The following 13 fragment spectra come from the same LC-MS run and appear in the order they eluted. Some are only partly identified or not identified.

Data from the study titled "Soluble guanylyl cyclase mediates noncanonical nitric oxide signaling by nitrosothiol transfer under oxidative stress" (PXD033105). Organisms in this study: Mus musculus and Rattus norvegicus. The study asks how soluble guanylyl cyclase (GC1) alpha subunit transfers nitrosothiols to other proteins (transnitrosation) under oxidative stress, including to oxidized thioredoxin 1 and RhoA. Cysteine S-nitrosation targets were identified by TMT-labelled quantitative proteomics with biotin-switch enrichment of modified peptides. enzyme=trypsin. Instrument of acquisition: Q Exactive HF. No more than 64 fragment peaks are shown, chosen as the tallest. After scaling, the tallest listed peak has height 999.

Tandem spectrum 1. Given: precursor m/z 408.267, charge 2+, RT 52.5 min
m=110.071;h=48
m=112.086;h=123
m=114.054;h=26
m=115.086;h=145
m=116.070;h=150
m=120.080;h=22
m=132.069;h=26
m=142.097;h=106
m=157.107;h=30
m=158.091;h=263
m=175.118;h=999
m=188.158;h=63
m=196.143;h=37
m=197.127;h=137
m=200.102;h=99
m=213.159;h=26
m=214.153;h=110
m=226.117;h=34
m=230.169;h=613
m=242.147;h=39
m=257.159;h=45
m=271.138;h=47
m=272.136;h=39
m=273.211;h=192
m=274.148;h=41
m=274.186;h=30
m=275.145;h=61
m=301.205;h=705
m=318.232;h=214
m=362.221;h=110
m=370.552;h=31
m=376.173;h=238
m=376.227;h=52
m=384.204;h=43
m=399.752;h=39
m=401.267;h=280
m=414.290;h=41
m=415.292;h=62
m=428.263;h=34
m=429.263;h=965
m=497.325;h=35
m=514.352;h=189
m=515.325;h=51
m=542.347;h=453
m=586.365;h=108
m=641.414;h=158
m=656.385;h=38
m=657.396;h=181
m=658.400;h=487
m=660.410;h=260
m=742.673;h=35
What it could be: unidentified

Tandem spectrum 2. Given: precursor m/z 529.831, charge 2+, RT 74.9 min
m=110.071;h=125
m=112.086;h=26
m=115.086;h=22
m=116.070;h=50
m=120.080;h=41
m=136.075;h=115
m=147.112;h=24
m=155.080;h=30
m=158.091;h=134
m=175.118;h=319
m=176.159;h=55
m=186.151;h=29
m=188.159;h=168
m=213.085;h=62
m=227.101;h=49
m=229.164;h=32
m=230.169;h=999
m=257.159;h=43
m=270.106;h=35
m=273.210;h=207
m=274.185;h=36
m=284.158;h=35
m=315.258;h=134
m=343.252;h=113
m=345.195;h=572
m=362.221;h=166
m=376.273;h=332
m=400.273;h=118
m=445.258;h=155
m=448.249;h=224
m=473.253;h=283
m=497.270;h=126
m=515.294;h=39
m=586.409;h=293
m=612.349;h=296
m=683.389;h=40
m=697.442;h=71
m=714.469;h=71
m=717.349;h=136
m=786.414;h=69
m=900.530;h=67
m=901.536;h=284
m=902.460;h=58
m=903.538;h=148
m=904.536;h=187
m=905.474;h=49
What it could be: no confident match

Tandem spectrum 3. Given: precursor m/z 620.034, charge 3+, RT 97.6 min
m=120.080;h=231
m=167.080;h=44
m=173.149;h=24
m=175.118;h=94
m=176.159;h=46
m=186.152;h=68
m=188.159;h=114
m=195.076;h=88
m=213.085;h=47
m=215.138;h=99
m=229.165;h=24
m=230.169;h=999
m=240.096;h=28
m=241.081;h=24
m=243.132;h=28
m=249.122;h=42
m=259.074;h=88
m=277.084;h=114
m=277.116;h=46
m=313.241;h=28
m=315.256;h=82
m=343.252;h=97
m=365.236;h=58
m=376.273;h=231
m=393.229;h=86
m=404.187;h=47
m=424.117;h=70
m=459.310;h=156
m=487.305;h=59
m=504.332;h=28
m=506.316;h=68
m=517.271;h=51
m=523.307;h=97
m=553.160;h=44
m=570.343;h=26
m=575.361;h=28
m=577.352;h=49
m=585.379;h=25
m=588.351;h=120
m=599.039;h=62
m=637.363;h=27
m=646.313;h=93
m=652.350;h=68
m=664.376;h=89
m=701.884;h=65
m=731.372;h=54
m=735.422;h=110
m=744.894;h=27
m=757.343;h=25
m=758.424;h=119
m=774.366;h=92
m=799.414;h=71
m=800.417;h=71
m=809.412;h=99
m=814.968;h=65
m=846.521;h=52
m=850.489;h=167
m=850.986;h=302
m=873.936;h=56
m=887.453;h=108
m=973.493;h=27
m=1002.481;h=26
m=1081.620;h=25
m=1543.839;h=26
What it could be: not identified

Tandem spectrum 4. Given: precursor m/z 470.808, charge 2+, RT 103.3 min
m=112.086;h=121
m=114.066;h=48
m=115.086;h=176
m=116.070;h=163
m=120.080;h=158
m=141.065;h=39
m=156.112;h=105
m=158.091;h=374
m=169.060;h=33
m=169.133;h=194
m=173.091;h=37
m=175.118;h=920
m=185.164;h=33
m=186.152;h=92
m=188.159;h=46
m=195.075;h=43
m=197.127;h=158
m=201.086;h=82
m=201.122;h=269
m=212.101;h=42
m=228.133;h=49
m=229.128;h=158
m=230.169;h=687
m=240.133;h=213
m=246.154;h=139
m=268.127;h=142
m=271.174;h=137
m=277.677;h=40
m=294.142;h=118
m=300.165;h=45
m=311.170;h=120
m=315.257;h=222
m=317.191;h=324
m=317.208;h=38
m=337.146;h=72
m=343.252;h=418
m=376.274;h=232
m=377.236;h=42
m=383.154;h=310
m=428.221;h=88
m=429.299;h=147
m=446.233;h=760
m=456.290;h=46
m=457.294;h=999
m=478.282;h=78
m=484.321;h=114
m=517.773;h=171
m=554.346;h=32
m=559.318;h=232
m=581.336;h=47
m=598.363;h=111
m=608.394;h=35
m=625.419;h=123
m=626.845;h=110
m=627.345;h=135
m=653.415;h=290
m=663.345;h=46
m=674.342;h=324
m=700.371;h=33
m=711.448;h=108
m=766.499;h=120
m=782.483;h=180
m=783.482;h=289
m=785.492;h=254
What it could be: unidentified

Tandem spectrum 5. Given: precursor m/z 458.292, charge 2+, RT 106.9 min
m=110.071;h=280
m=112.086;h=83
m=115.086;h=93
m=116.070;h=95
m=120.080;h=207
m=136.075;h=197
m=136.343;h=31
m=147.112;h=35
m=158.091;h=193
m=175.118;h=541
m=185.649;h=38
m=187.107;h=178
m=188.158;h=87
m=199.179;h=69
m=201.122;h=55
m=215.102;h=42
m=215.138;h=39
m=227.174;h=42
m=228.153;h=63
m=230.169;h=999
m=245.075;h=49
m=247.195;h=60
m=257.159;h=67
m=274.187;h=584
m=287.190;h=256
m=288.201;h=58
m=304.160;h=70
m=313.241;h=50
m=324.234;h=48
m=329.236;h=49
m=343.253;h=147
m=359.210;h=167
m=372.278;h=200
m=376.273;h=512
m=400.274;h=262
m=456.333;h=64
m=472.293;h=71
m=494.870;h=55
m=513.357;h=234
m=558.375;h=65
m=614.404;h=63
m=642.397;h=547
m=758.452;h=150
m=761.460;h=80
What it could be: unknown

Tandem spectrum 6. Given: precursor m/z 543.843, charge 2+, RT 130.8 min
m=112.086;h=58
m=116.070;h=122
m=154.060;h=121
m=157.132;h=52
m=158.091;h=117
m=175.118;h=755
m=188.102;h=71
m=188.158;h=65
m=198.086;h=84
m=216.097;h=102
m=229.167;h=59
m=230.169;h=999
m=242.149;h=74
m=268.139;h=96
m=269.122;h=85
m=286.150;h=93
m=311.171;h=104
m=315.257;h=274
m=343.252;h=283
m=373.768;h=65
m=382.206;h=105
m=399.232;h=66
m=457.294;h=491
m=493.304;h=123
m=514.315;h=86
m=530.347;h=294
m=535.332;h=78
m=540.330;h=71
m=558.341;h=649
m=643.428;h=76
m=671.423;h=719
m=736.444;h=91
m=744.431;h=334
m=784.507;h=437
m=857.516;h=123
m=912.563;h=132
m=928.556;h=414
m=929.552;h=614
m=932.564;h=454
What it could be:
#1 [TMT6plex]-LNTLLQR	80%
#2 another sequence or form	20%
Interpreted peaks:
m=112.086;h=58 "imm R-NH3"
m=116.070;h=122 "?"
m=154.060;h=121 "?"
m=157.132;h=52 "?"
m=158.091;h=117 "y1-NH3"
m=175.118;h=755 "y1"
m=188.102;h=71 "int NT-CO"
m=188.158;h=65 "?"
m=198.086;h=84 "int NT-H2O"
m=216.097;h=102 "int NT"
m=229.167;h=59 "?"
m=230.169;h=999 "intact tag"
m=242.149;h=74 "int LQ"
m=268.139;h=96 "?"
m=269.122;h=85 "?"
m=286.150;h=93 "y2-NH3"
m=311.171;h=104 "?"
m=315.257;h=274 "a1"
m=343.252;h=283 "b1"
m=373.768;h=65 "?"
m=382.206;h=105 "?"
m=399.232;h=66 "y3-NH3"
m=457.294;h=491 "b2"
m=493.304;h=123 "?"
m=514.315;h=86 "?"
m=530.347;h=294 "a3"
m=535.332;h=78 "p-NH3^2+"
m=540.330;h=71 "b3-H2O"
m=558.341;h=649 "b3"
m=643.428;h=76 "a4"
m=671.423;h=719 "b4"
m=736.444;h=91 "?"
m=744.431;h=334 "y6"
m=784.507;h=437 "b5"
m=857.516;h=123 "?"
m=912.563;h=132 "b6"
m=928.556;h=414 "?"
m=929.552;h=614 "?"
m=932.564;h=454 "?"

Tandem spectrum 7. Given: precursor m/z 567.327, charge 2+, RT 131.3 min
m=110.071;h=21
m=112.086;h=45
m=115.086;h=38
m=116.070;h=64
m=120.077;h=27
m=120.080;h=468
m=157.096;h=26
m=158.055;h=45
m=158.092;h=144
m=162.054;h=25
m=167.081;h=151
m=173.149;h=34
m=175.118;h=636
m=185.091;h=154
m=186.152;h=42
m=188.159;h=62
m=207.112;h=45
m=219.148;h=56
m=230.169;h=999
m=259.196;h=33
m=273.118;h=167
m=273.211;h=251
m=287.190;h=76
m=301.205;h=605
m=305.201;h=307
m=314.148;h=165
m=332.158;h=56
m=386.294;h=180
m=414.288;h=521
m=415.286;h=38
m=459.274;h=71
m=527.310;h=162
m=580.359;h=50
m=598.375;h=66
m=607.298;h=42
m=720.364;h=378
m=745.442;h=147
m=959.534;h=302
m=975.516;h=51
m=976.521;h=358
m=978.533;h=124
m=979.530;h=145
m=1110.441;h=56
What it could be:
#1 [TMT6plex]-AIPSFVDR	65%
#2 another sequence or form	35%
Interpreted peaks:
m=110.071;h=21 "?"
m=112.086;h=45 "imm R-NH3"
m=115.086;h=38 "?"
m=116.070;h=64 "?"
m=120.077;h=27 "?"
m=120.080;h=468 "imm F"
m=157.096;h=26 "int PS-CO"
m=158.055;h=45 "?"
m=158.092;h=144 "y1-NH3"
m=162.054;h=25 "?"
m=167.081;h=151 "int PS-H2O"
m=173.149;h=34 "?"
m=175.118;h=636 "y1"
m=185.091;h=154 "int PS"
m=186.152;h=42 "?"
m=188.159;h=62 "?"
m=207.112;h=45 "?"
m=219.148;h=56 "?"
m=230.169;h=999 "intact tag"
m=259.196;h=33 "?"
m=273.118;h=167 "y2-NH3"
m=273.211;h=251 "a1"
m=287.190;h=76 "?"
m=301.205;h=605 "b1"
m=305.201;h=307 "?"
m=314.148;h=165 "int PSF-H2O"
m=332.158;h=56 "int PSF"
m=386.294;h=180 "a2"
m=414.288;h=521 "b2"
m=415.286;h=38 "?"
m=459.274;h=71 "?"
m=527.310;h=162 "?"
m=580.359;h=50 "b4-H2O"
m=598.375;h=66 "b4"
m=607.298;h=42 "?"
m=720.364;h=378 "y6"
m=745.442;h=147 "b5"
m=959.534;h=302 "b7"
m=975.516;h=51 "?"
m=976.521;h=358 "?"
m=978.533;h=124 "?"
m=979.530;h=145 "?"
m=1110.441;h=56 "?"

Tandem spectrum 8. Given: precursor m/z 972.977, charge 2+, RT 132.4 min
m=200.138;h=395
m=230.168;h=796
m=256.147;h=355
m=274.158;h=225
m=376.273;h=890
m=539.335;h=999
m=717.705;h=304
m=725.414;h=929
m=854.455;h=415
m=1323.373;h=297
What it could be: no reliable match

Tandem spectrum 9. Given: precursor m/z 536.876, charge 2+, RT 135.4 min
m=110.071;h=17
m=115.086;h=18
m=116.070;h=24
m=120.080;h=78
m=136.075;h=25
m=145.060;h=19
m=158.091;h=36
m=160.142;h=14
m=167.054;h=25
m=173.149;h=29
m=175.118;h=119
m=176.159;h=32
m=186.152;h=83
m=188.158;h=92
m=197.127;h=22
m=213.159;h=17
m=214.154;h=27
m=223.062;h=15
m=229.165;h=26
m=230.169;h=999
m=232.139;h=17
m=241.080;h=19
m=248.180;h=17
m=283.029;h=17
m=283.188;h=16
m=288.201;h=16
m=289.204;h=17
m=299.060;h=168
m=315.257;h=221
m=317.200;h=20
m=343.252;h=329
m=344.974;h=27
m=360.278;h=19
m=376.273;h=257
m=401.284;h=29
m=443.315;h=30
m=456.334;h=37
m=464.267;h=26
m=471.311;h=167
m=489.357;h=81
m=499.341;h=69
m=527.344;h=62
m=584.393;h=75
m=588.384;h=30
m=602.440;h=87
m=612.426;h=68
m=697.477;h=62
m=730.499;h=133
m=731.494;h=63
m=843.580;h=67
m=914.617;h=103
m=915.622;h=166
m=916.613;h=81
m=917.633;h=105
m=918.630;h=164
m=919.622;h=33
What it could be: unassigned

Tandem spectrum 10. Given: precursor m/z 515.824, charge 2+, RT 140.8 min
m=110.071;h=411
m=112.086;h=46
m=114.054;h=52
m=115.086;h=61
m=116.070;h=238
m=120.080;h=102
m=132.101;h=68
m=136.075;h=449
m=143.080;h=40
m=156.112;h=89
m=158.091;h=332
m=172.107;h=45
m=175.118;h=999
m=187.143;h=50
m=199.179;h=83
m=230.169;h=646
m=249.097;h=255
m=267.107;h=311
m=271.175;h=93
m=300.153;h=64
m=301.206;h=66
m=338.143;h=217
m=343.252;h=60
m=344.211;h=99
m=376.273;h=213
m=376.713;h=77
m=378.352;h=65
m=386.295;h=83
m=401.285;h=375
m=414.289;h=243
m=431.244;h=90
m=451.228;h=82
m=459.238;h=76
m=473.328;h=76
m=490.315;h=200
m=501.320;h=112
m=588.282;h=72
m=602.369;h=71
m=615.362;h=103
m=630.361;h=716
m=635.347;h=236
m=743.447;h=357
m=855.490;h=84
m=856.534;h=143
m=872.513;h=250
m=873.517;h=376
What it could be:
#1 [TMT6plex]-LASEILR	20%
#2 [TMT6plex]-IASEIIR	20%
#3 [TMT6plex]-IASEILR	20%
#4 [TMT6plex]-LSAEILR	5%
#5 another sequence or form	35%
Interpreted peaks for the leading candidate:
m=110.071;h=411 "?"
m=112.086;h=46 "imm R-NH3"
m=114.054;h=52 "?"
m=115.086;h=61 "?"
m=116.070;h=238 "?"
m=120.080;h=102 "?"
m=132.101;h=68 "?"
m=136.075;h=449 "?"
m=143.080;h=40 "?"
m=156.112;h=89 "?"
m=158.091;h=332 "y1-NH3"
m=172.107;h=45 "?"
m=175.118;h=999 "y1"
m=187.143;h=50 "?"
m=199.179;h=83 "?"
m=230.169;h=646 "intact tag"
m=249.097;h=255 "?"
m=267.107;h=311 "?"
m=271.175;h=93 "y2-NH3"
m=300.153;h=64 "?"
m=301.206;h=66 "?"
m=338.143;h=217 "?"
m=343.252;h=60 "b1"
m=344.211;h=99 "?"
m=376.273;h=213 "?"
m=376.713;h=77 "?"
m=378.352;h=65 "?"
m=386.295;h=83 "a2"
m=401.285;h=375 "y3"
m=414.289;h=243 "b2"
m=431.244;h=90 "?"
m=451.228;h=82 "?"
m=459.238;h=76 "?"
m=473.328;h=76 "a3"
m=490.315;h=200 "?"
m=501.320;h=112 "b3"
m=588.282;h=72 "?"
m=602.369;h=71 "a4"
m=615.362;h=103 "?"
m=630.361;h=716 "b4"
m=635.347;h=236 "?"
m=743.447;h=357 "b5"
m=855.490;h=84 "?"
m=856.534;h=143 "b6"
m=872.513;h=250 "?"
m=873.517;h=376 "?"

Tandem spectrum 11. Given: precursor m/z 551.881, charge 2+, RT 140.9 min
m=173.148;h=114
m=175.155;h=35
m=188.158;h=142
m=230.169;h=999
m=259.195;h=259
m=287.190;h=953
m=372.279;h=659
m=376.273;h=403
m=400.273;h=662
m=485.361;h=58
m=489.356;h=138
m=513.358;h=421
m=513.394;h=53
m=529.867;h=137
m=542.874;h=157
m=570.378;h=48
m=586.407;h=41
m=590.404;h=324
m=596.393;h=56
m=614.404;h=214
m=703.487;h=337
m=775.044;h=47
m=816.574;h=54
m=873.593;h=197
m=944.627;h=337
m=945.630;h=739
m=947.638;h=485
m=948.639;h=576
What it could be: no peptide assigned

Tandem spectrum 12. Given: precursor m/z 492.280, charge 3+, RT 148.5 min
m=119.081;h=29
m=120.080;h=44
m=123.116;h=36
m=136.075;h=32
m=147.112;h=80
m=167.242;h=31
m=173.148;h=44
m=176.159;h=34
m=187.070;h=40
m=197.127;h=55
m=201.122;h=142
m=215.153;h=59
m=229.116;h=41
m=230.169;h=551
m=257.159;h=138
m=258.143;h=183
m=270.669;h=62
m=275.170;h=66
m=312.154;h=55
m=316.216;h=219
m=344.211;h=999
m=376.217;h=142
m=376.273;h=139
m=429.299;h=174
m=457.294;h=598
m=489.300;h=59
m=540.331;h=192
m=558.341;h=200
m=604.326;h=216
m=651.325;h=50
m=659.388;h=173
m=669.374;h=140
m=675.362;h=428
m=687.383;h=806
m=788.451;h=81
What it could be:
#1 [TMT6plex]-NLTESHTSK[TMT6plex]	60%
#2 another sequence or form	40%
Interpreted peaks:
m=119.081;h=29 "?"
m=120.080;h=44 "?"
m=123.116;h=36 "?"
m=136.075;h=32 "?"
m=147.112;h=80 "?"
m=167.242;h=31 "?"
m=173.148;h=44 "?"
m=176.159;h=34 "?"
m=187.070;h=40 "?"
m=197.127;h=55 "?"
m=201.122;h=142 "?"
m=215.153;h=59 "?"
m=229.116;h=41 "?"
m=230.169;h=551 "intact tag"
m=257.159;h=138 "?"
m=258.143;h=183 "?"
m=270.669;h=62 "?"
m=275.170;h=66 "?"
m=312.154;h=55 "?"
m=316.216;h=219 "a1"
m=344.211;h=999 "b1"
m=376.217;h=142 "?"
m=376.273;h=139 "y1"
m=429.299;h=174 "a2"
m=457.294;h=598 "b2"
m=489.300;h=59 "?"
m=540.331;h=192 "b3-H2O"
m=558.341;h=200 "b3"
m=604.326;h=216 "?"
m=651.325;h=50 "?"
m=659.388;h=173 "a4"
m=669.374;h=140 "b4-H2O"
m=675.362;h=428 "?"
m=687.383;h=806 "b4"
m=788.451;h=81 "?"

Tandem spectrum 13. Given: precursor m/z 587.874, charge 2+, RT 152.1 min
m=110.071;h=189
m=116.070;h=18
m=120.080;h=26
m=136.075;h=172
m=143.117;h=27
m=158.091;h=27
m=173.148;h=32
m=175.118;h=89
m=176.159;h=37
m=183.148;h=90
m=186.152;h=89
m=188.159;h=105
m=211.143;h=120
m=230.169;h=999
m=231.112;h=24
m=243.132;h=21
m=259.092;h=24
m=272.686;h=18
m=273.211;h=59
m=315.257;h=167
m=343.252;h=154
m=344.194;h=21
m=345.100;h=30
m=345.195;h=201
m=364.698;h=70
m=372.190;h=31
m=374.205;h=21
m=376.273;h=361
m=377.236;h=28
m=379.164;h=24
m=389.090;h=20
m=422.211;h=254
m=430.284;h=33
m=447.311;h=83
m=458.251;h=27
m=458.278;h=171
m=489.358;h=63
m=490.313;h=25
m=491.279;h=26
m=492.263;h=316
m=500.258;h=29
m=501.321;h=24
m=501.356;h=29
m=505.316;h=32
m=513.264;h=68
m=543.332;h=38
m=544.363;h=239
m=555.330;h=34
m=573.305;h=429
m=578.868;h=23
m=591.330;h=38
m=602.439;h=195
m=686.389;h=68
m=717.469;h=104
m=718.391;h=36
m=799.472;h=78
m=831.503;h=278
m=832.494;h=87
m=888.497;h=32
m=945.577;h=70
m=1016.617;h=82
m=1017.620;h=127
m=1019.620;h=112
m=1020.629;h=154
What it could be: no confident match